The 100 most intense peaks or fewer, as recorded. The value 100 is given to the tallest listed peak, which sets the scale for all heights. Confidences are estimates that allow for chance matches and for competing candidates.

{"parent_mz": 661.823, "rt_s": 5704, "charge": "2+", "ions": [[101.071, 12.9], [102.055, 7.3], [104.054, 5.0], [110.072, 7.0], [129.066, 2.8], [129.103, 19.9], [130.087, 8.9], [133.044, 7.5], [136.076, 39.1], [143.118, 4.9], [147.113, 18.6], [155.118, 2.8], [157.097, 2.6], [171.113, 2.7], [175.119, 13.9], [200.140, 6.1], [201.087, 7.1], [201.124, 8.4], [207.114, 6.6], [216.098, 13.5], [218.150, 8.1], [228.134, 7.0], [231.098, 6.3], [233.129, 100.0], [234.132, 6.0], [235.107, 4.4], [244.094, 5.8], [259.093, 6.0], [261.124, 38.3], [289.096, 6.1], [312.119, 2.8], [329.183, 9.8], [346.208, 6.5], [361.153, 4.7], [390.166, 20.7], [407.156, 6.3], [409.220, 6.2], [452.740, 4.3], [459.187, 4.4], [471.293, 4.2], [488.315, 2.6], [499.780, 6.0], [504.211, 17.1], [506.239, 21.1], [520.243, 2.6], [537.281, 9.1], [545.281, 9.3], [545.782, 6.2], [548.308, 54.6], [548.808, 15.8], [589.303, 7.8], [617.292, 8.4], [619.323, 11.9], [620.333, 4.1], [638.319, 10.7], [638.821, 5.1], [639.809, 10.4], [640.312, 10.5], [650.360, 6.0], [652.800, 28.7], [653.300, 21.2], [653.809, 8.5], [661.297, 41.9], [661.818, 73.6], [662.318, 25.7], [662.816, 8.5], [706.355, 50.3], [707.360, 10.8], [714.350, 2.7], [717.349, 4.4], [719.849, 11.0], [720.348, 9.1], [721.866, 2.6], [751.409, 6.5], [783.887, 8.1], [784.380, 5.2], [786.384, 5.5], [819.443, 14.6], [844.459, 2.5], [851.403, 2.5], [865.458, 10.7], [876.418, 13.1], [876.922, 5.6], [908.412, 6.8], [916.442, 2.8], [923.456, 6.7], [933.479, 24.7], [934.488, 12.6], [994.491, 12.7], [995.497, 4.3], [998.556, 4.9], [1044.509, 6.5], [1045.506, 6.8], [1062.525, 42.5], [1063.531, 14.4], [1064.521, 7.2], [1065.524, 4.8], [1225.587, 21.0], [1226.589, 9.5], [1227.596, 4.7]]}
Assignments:
- 147.113: y1 +K
- 218.150: y2 +A
- 346.208: y3 +Q
- 506.239: y4 +C(+57.02)
- 619.323: y5 +L
- 706.355: y6 +S
- 819.443: y7 +I
- 933.479: y8 +N
- 1062.525: y9 +E
- 1225.587: y10 +Y
- 261.124: b2 +PY
- 390.166: b3 +E
- 504.211: b4 +N
- 617.292: b5 +I
- 129.103: y1-H2O
- 130.087: y1-NH3
- 200.140: y2-H2O
- 201.124: y2-NH3
- 329.183: y3-NH3
- 1044.509: y9-H2O
- 1045.506: y9-NH3
- 233.129: a2
- 216.098: EN-CO internal
- 228.134: NI internal
- 244.094: EN internal
- 289.096: C(+57.02)Q internal
- 361.153: SLC(+57.02) internal
- 407.156: YEN internal
- 520.243: YENI internal
- 101.071: Q immonium
- 102.055: E immonium
- 133.044: C(cam) immonium
- 136.076: Y immonium
- 234.132: a2 isotope
- 707.360: y6 isotope
- 934.488: y8 isotope
- 1063.531: y9 isotope
- 1226.589: y10 isotope
- 1227.596: y10 2nd isotope
Assignment: PYENISLC(+57.02)QAK [0.90]
Chemical formula: C57H91N15O19S; Theoretical neutral mass: 1321.6336 Da; Backbone bonds with an ion: 10 of 10; Source protein: Tyrosyl-DNA phosphodiesterase 1 (TDP1, Q9NUW8); Species: Homo sapiens; Observed mass: 1321.631 Da

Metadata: organism=Homo sapiens. Experimental condition: material: cell line; strain: TOV112D. enzyme=trypsin. The technique used to fragment the peptides was HCD.